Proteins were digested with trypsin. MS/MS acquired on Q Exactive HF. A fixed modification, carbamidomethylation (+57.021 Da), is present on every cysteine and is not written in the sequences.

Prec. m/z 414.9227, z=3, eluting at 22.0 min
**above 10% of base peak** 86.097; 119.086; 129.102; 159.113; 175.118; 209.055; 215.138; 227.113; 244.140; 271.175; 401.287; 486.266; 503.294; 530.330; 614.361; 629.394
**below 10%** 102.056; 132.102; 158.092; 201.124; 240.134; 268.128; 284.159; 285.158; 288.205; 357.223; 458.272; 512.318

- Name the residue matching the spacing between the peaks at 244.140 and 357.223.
  Spacing 113.083 -> leucine or isoleucine (L/I), residue mass 113.084.

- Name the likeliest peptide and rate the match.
  SRIEKVEILR
Confidence in the match: 99%

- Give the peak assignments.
  86.097 = L/I immonium; 102.056 = E immonium; 158.092 = y1-NH3; 175.118 = y1; 227.113 = b2-NH3; 244.140 = b2; 271.175 = y2-NH3; 288.205 = y2; 357.223 = b3; 401.287 = y3; 458.272 = a4; 486.266 = b4; 512.318 = y4-H2O; 530.330 = y4; 614.361 = b5; 629.394 = y5